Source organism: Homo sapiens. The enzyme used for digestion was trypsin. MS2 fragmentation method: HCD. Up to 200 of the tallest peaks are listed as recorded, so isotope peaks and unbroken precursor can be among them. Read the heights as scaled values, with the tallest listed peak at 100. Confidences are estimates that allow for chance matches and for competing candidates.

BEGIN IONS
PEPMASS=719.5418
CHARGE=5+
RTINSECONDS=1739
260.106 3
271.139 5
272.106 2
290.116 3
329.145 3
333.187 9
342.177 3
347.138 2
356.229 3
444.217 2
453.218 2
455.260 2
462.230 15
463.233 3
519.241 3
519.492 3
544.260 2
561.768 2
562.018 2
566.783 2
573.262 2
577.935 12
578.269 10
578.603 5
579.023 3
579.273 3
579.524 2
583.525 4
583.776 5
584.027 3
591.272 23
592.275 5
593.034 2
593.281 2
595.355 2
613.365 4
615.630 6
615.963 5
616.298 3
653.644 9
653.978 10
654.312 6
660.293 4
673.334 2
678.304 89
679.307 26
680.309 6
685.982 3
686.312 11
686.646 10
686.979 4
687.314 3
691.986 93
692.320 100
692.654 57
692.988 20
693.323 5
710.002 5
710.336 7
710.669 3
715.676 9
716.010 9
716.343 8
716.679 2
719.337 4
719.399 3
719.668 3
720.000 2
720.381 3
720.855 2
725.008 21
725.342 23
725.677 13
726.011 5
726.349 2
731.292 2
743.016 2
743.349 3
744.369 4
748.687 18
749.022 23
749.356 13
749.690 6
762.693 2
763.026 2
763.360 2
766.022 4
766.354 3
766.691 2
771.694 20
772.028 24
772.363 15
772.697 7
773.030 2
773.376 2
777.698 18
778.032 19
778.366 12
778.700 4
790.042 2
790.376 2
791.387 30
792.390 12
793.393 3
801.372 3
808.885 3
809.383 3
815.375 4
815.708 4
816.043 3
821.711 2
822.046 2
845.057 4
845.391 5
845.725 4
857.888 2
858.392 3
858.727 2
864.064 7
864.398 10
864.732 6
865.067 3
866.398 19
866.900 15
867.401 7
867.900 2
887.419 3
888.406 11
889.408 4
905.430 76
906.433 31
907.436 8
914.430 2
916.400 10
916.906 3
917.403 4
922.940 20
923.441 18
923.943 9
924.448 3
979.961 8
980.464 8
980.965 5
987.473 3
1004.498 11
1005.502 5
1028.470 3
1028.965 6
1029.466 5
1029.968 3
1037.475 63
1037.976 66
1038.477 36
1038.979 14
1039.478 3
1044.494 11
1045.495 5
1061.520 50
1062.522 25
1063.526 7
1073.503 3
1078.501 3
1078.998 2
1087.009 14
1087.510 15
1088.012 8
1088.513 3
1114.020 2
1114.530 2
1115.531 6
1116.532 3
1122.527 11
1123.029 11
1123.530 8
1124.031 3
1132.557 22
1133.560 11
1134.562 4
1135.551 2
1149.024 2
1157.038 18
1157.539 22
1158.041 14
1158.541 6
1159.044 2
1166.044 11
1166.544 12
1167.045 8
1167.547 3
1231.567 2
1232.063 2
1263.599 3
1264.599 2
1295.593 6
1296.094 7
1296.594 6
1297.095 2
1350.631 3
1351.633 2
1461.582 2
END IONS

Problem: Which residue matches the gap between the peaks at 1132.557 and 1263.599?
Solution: It works out to 131.042, which fits methionine (M) (residue mass 131.040).

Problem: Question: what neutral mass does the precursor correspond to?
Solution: Computed: 3592.673 Da. Method: (m/z − 1.00728) × 5.

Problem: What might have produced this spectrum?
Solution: NKLKEPGGGSFRDDDDINDVASMAGVNLSEESAR
Estimated confidence: very high
Next best: none found

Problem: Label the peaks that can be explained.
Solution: 692.320 b19^3+ 13C; 691.986 b19^3+; 678.304 y6; 905.430 y8; 1037.976 b19^2+ 13C; 1037.475 b19^2+; 692.654 b19^3+ 13C2; 1061.520 y10; 1038.477 b19^2+ 13C2; 906.433 y8 13C; 791.387 y7; 679.307 y6 13C; 1062.522 y10 13C; 725.342 b20^3+ 13C; 749.022 b21^3+ 13C; 591.272 y5; 1157.539 b22-H2O^2+ 13C; 1132.557 y11; 725.008 b20^3+; 692.988 b19^3+ 13C3; 922.940 b17^2+; 866.398 b16^2+; 778.032 b22^3+ 13C; 923.441 b17^2+ 13C; 1157.038 b22-H2O^2+; 777.698 b22^3+; 748.687 b21^3+; 866.900 b16^2+ 13C; 1087.510 b20^2+ 13C; 462.230 y4; 1087.009 b20^2+; 1158.041 b22-H2O^2+ 13C2; 1038.979 b19^2+ 13C3; 749.356 b21^3+ 13C2; 725.677 b20^3+ 13C2; 792.390 y7 13C; 577.935 b16^3+; 778.366 b22^3+ 13C2; 1166.544 b22^2+ 13C; 1133.560 y11 13C; 1004.498 y9; 1122.527 b21^2+; 1123.029 b21^2+ 13C; 1166.044 b22^2+; 888.406 y8-NH3; 1044.494 y10-NH3; 653.978 b18^3+ 13C; 864.398 b25^3+ 13C; 578.269 b16^3+ 13C; 653.644 b18^3+; 333.187 y3; 923.943 b17^2+ 13C2; 907.436 y8 13C2; 1088.012 b20^2+ 13C2; 980.464 b18^2+ 13C; 979.961 b18^2+; 1123.530 b21^2+ 13C2; 1167.045 b22^2+ 13C2; 864.064 b25^3+; 1063.526 y10 13C2; 867.401 b16^2+ 13C2; 1296.094 b25^2+ 13C; 1115.531 y11-NH3; 615.630 b17^3+; 1028.965 b19-NH3^2+; 1158.541 b22-H2O^2+ 13C3; 749.690 b21^3+ 13C3; 654.312 b18^3+ 13C2; 680.309 y6 13C2; 864.732 b25^3+ 13C2; 1296.594 b25^2+ 13C2; 1295.593 b25^2+; 271.139 int. GVN; 615.963 b17^3+ 13C; 1005.502 y9 13C; 1045.495 y10-NH3 13C; 592.275 y5 13C; 980.965 b18^2+ 13C2; 1029.466 b19-NH3^2+ 13C; 578.603 b16^3+ 13C2; 845.391 b24^3+ 13C; 726.011 b20^3+ 13C3; 845.057 b24^3+; 778.700 b22^3+ 13C3; 660.293 y6-H2O; 613.365 b5; 889.408 y8-NH3 13C; 1134.562 y11 13C2; 845.725 b24^3+ 13C2; 1350.631 y13; 858.392 b16-NH3^2+ 13C; 356.229 b3; 1167.547 b22^2+ 13C3; 1116.532 y11-NH3 13C; 1263.599 y12; 887.419 y8-H2O; 290.116 int. ASM; 793.393 y7 13C2; 808.885 b15^2+; 865.067 b25^3+ 13C3; 924.448 b17^2+ 13C3; 1028.470 b19-H2O^2+; 260.106 int. MAG; 987.473 y9-NH3; 1078.501 b20-NH3^2+; 463.233 y4 13C; 1124.031 b21^2+ 13C3; 342.177 int. AGVN; 1029.968 b19-NH3^2+ 13C2; 809.383 b15^2+ 13C; 1088.513 b20^2+ 13C3; 329.145 int. NDV; 616.298 b17^3+ 13C2; 347.138 int. SMAG; 1231.567 b23^2+; 272.106 int. ASM-H2O; 1297.095 b25^2+ 13C3; 573.262 y5-H2O; 914.430 b17-NH3^2+; 1114.020 b21-NH3^2+; 593.281 y5 13C2; 1232.063 b23^2+ 13C; 773.376 y7-H2O; 444.217 y4-H2O; 595.355 b5-H2O; 453.218 y8^2+; 1351.633 y13 13C; 867.900 b16^2+ 13C3; 1078.998 b20-NH3^2+ 13C; 566.783 y11^2+; 857.888 b16-NH3^2+; 1264.599 y12 13C; 1114.530 b21-NH3^2+ 13C

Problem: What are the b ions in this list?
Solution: b3, b5, b15, b16, b17, b18, b19, b20, b21, b22, b23, b24 and b25.